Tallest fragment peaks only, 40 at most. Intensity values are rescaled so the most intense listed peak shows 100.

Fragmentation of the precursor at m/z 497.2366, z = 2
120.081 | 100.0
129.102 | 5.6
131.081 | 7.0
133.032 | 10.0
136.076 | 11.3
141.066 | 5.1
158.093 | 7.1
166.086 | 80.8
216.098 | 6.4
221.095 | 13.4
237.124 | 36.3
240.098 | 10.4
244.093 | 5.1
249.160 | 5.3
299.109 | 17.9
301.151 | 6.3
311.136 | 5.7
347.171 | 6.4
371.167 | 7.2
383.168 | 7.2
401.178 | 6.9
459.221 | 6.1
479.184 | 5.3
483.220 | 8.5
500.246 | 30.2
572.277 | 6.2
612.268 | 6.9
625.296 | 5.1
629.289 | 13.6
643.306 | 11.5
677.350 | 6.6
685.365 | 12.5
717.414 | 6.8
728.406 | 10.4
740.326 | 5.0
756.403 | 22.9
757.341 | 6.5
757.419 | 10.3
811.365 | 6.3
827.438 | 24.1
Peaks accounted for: 166.086 -> y1; 237.124 -> y2; 401.178 -> b4; 500.246 -> b5; 629.289 -> b6; 757.341 -> b7; 347.171 -> y3-18; 383.168 -> b4-18; 483.220 -> b5-17; 612.268 -> b6-17; 740.326 -> b7-17; 811.365 -> b8-17; 158.093 -> a2; 216.098 -> internal-TN; 120.081 -> imm. F
Top candidate: NATNVEQAF
Estimated probability: 98%
Chemical formula: C42H64N12O16
Bond coverage: 5 of 8
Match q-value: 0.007
Observed mass: 992.459 Da
Residues the ladder does not order: N1-N4

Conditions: Biological source: Homo sapiens. Sample details: material: primary tumor tissue (rectum); clinical group: rectum adenocarcinoma; extract: HLA class I peptides (W6/32 immunoprecipitation). The peptides under study were measured in the absence of a protease digestion step. Instrument = Orbitrap Ascend.